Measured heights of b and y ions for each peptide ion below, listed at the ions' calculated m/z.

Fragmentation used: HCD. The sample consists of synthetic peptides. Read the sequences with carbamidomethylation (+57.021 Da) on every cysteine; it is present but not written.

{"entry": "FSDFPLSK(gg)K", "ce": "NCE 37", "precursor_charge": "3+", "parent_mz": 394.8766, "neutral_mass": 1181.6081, "mz": [147.113,235.108,343.713,350.135,389.251,476.283,497.203,589.367,594.256,686.420], "intensity": [20,68,15,100,42,99,12,38,5,36], "label": ["y1","b2","y5^2+","b3","y2","y3","b4","y4","b5","y5"]}

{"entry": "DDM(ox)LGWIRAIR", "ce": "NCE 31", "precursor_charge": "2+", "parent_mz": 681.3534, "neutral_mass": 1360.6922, "mz": [175.119,231.061,288.203,359.240,378.097,407.756,436.267,492.809,566.326,623.840,1187.588], "intensity": [100,13,4,21,34,4,11,17,79,51,4], "label": ["y1","b2","y2","y3","b3","y6^2+","y7^2+","y8^2+","y9^2+","y10^2+","b10"]}

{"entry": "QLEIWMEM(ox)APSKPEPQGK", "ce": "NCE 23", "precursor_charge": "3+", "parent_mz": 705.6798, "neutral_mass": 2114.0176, "mz": [242.150,371.193,484.277,657.822,723.342,816.381,872.923,937.445,967.521], "intensity": [17,17,17,17,58,100,33,50,8], "label": ["b2","b3","b4","y12^2+","y13^2+","y14^2+","y15^2+","y16^2+","y9"]}

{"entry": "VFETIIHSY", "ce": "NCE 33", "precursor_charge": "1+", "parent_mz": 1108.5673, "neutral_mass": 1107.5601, "mz": [247.144,269.113,376.187,406.172,477.234,519.256,590.318,632.340,703.403,733.388,840.461,862.430,927.493], "intensity": [23,7,17,100,50,25,36,7,10,7,30,6,19], "label": ["b2","y2","b3","y3","b4","y4","b5","y5","b6","y6","b7","y7","b8"]}

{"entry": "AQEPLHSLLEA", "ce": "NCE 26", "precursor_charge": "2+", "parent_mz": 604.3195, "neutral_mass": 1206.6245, "mz": [200.103,219.098,329.146,332.182,382.190,438.732,440.250,495.274,532.298,539.282,559.796,568.801,669.357,676.341,763.373,876.457,879.493,989.541,1008.536,1118.584], "intensity": [81,22,34,10,2,11,2,21,1,1,34,3,7,8,7,48,55,100,46,11], "label": ["b2","y2","b3","y3","b7^2+","b8^2+","y8^2+","b9^2+","y5","b5","b10^2+","y10^2+","y6","b6","b7","b8","y8","b9","y9","b10"]}

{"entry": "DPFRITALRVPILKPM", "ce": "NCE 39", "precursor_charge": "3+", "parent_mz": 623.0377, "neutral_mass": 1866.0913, "mz": [150.058,247.111,375.206,535.809,585.343,676.428,690.411,746.954,754.479,811.001], "intensity": [3,100,3,4,3,8,7,7,14,21], "label": ["y1","y2","y3","b9^2+","b10^2+","y12^2+","b12^2+","b13^2+","y13^2+","b14^2+"]}

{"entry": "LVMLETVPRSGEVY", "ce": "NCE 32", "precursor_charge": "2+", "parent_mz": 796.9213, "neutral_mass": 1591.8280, "mz": [182.081,213.160,281.150,344.200,457.284,586.327,687.375,710.347,807.400,906.468,1007.516,1136.558,1249.642,1312.693,1380.683,1411.761,1479.751], "intensity": [14,89,6,42,8,3,3,4,100,23,57,55,30,7,29,2,2], "label": ["y1","b2","y2","b3","b4","b5","b6","y6","y7","y8","y9","y10","y11","b12","y12","b13","y13"]}

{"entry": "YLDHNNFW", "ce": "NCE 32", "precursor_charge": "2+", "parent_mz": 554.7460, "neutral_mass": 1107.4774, "mz": [205.097,277.155,352.166,379.167,452.701,529.241,643.283,757.326,832.337,904.395,945.421], "intensity": [94,8,19,9,3,16,30,100,10,80,6], "label": ["y1","b2","y2","b6^2+","b7^2+","b4","b5","b6","y6","b7","y7"]}